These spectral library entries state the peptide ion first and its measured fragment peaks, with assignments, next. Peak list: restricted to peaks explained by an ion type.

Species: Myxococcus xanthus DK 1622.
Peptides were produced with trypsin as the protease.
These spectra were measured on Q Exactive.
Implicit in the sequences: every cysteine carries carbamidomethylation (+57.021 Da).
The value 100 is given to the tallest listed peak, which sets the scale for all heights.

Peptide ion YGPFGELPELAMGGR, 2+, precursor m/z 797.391
120.081 7 immonium F
127.087 3 int(GP-28)
136.076 7 immonium Y
155.082 6 int(GP)
158.092 1 y1-17
175.119 6 y1
187.071 1 int(GE)
193.097 1 a2
215.139 2 int(EL-28)
217.134 29 int(PF-28)
221.092 2 b2
232.140 2 y2
243.134 1 int(EL)
245.129 12 int(PF)
289.161 6 y3
300.157 3 int(GEL)
302.151 11 int(GPF)
318.145 6 b3
334.139 3 int(FGE)
359.170 2 int(GPFG)
411.224 1 int(PELA)
415.712 1 y8^2
420.200 6 y4
431.192 13 int(PFGE)
437.219 8 a4
447.221 2 int(FGEL)
465.214 2 b4
491.241 7 y5
494.238 4 a5
522.231 2 b5
544.277 7 int(PFGEL)
604.327 7 y6
623.280 3 a6
633.261 3 b6-18
651.278 5 b6
687.346 8 y13^2
715.857 2 y14^2
733.366 2 y7
736.365 4 a7
746.349 3 b7-18
764.361 4 b7
812.410 1 y8-18
813.396 2 y8-17
830.419 100 y8
943.502 28 y9
1054.540 1 y10-18
1072.545 13 y10
1111.555 1 y11-18
1129.567 38 y11
1276.635 12 y12
1373.683 2 y13
1430.704 1 y14
Probability correct: 0.99

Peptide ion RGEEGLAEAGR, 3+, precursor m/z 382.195
84.045 14 immonium E-18
86.097 100 immonium L/I
102.056 23 immonium E
112.087 6 immonium R-17
157.108 1 y1-18
158.092 10 y1-17
175.119 40 y1
207.608 4 y4-18^2
215.114 5 y2-17
232.140 10 y2
286.150 6 y3-17
303.178 32 y3
343.174 6 b3
414.209 4 y4-18
444.224 2 a4
472.216 8 b4
485.251 1 y5-18
501.243 6 a5
529.237 49 b5
614.327 20 a6
642.321 17 b6
685.361 3 a7
713.359 3 b7
Probability correct: 0.99

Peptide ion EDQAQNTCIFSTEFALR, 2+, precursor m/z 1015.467
175.119 40 y1
200.103 12 int(QA)
216.098 5 int(NT)
227.066 15 b2-18
244.093 26 int(DQ)
288.203 11 y2
315.130 16 int(DQA)
328.163 5 int(QAQ)
355.125 72 b3-18
359.240 24 y3
373.134 39 b3
426.161 30 b4-18
443.188 9 int(DQAQ)
444.171 31 b4
506.308 30 y4
554.219 15 b5-18
555.207 11 b5-17
572.231 11 b5
635.351 18 y5
736.395 23 y6
769.307 5 b7-18
770.296 5 b7-17
823.432 68 y7
970.498 100 y8
1083.583 39 y9
1243.613 69 y10
1326.650 5 y11-18
1344.663 57 y11
1458.706 99 y12
1568.751 5 y13-18
1569.741 28 y13-17
1586.767 36 y13
1657.787 20 y14
Probability correct: 0.99

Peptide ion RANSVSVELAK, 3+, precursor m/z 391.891
84.045 19 immonium E-18
84.081 47 immonium K-17
86.097 100 immonium L/I
87.056 5 immonium N
102.055 13 immonium E
112.088 7 immonium R-17
129.102 63 y1-18
130.086 22 y1-17
147.113 52 y1
200.140 4 y2-18
206.109 7 b4-18^2
218.150 23 y2
222.125 4 y4-17^2
228.146 6 b2
316.150 23 int(SVE)
331.236 13 y3
342.189 19 b3
401.226 34 a4
411.210 22 b4-18
429.220 81 b4
442.269 6 y4-18
460.276 18 y4
500.296 8 a5
528.292 6 b5
559.350 5 y5
646.377 39 y6
Probability correct: 0.99